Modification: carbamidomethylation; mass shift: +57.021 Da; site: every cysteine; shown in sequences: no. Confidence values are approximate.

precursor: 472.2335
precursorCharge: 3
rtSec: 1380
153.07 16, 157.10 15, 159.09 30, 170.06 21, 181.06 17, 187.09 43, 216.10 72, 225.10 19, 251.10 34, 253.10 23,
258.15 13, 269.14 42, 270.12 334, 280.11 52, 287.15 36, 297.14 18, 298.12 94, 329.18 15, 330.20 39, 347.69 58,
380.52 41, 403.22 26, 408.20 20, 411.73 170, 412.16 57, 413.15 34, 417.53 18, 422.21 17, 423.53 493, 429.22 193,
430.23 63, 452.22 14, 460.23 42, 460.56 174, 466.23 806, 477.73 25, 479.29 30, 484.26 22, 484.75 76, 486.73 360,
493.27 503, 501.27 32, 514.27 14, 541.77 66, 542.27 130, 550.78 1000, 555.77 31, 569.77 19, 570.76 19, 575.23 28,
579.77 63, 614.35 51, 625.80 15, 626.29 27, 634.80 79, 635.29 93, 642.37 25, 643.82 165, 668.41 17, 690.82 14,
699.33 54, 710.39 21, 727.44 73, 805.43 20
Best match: QWDYYARREK
Confidence in the match: almost certain, 99%
Modified residues: none; Calculated mass: 1413.6789 Da; Precursor error: -0.2 ppm; Explained intensity: 57%
Labelled peaks: 159.09 is W immonium | 258.15 is y2-H2O | 287.15 is a2 | 297.14 is b2-H2O | 298.12 is b2-NH3 | 330.20 is y5²⁺ | 403.22 is y6-NH3²⁺ | 411.73 is y6²⁺ | 412.16 is b3-H2O | 413.15 is b3-NH3 | 466.23 is parent-H2O³⁺ | 484.26 is y7-H2O²⁺ | 484.75 is y7-NH3²⁺ | 493.27 is y7²⁺ | 541.77 is y8-H2O²⁺ | 542.27 is y8-NH3²⁺ | 550.78 is y8²⁺ | 575.23 is b4-H2O | 626.29 is b9-NH3²⁺ | 634.80 is b9²⁺ | 635.29 is b9²⁺ M+1 | 642.37 is y5-NH3 | 643.82 is y9²⁺ | 805.43 is y6-NH3
Probable co-eluting peptide: SQILAPGEK, 2+, precursor 471.77. Ions: 216.10 is b2 | 329.18 is b3 | 430.23 is y4 | 501.27 is y5 | 614.35 is y6 | 727.44 is y7

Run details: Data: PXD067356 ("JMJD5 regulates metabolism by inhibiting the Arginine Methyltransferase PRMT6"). Species in the dataset: Homo sapiens and Mus musculus. The sample: genotype: JMJD5 wild type. Peptides were produced with trypsin as the protease. Instrument: Orbitrap Fusion Lumos (fragmentation by HCD).